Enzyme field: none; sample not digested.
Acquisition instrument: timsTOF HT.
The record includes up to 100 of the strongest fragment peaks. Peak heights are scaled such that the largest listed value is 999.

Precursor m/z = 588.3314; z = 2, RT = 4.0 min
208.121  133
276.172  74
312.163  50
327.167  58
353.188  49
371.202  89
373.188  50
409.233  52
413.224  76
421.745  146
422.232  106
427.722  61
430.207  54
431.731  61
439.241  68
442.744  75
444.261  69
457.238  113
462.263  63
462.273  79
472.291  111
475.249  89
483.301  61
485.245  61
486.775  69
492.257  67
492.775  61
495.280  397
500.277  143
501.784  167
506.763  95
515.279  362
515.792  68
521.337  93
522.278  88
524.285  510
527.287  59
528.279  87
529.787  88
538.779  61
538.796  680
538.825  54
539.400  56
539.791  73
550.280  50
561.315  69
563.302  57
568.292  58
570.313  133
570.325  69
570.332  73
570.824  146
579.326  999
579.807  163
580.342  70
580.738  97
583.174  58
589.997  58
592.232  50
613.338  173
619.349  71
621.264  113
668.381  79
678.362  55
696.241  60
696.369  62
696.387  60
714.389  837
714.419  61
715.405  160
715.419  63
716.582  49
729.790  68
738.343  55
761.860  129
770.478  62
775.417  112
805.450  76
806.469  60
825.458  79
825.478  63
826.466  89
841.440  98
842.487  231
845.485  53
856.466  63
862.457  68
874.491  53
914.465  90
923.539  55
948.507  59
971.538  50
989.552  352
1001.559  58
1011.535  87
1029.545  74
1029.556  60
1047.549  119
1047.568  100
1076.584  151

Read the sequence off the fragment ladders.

The 2+ precursor at m/z 588.3314 corresponds to a neutral mass of 1174.648 Da.

y series, C-terminal residue first, counted from water plus a proton (19.018):
y? 371.202: +352.184 = a stretch that the mass alone does not identify
y? 613.338: +242.136 = a gap that fits E + L/I, or K + N (order open)
y? 714.389: +101.051 = T
y? 842.487: +128.098 = K
y? 989.552: +147.065 = F
y? 1076.584: +87.032 = S
From the last y ion to the intact peptide (MH+): 99.07 = V

b ions, from the N-terminus, starting at a proton (1.007):
b? 462.273: +461.266 = a stretch that the mass alone does not identify
b? 805.450: +343.177 = a stretch that the mass alone does not identify
b? 1029.545: +224.095 = a gap that fits H + S (order open)
Remaining mass between the last b ion and MH+ - H2O: 128.10 = K

The steps fix VSFKT<gap 242.136><gap 224.095>K, where a mass stands for residues that they leave open.

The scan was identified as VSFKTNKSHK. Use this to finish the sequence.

The gap of 242.136 is NK, calculated 242.138.
The gap of 224.095 is SH, calculated 224.091.
Calculated mass 1174.646 Da; observed 1174.648 Da.

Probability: 0.99
Annotation: y3 at 371.202, y5 at 613.338, y6 at 714.389, y7 at 842.487, y7^2 at 421.745, y8 at 989.552, y8^2 at 495.280, y9 at 1076.584, y9^2 at 538.796, b4 at 462.273, b7 at 805.450, b9 at 1029.545, b9^2 at 515.279, y3-18 at 353.188, y7-17 at 825.458, y8-18 at 971.538, y9-18^2 at 529.787, b4-18 at 444.261, b9-18 at 1011.535, b9-17^2 at 506.763, p-18^2 at 579.326, internal-FK at 276.172, internal-KTNK at 472.291